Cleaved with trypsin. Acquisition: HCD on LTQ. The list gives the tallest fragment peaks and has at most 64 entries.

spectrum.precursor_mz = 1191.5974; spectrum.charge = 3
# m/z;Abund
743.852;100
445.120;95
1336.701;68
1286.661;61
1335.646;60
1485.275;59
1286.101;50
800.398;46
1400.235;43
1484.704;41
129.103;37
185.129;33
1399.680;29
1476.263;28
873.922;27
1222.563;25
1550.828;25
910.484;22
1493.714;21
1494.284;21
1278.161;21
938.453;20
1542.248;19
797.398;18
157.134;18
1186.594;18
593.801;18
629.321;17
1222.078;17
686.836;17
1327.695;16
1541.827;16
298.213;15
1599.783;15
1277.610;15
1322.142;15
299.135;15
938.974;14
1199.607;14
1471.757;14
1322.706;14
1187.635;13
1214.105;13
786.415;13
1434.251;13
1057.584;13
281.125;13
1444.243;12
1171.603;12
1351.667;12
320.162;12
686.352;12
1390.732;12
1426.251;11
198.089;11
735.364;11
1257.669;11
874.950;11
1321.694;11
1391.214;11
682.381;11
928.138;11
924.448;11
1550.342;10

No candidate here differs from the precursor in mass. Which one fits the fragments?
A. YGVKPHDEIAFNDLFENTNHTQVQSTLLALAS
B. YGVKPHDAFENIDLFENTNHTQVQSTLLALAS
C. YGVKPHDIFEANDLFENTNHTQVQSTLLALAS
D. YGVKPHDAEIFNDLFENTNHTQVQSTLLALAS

Candidate C. Count of matched b and y ions: 15 for A, 14 for B, 18 for C and 15 for D.

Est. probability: 99%
What each peak is: 743.852: b13++, 1335.646: b23++, 1286.101: b22++, 800.398: b14++, 1484.704: b26-H2O++, 1399.680: b24++, 873.922: b15++, 910.484: b8, 1493.714: b26++, 938.453: b16++, 797.398: b7, 1186.594: b10, 593.801: b10++, 629.321: b11++, 1222.078: b21++, 298.213: internal LLA, 1599.783: b14, 1277.610: b22-NH3++, 320.162: b3, 686.352: b12++, 682.381: b6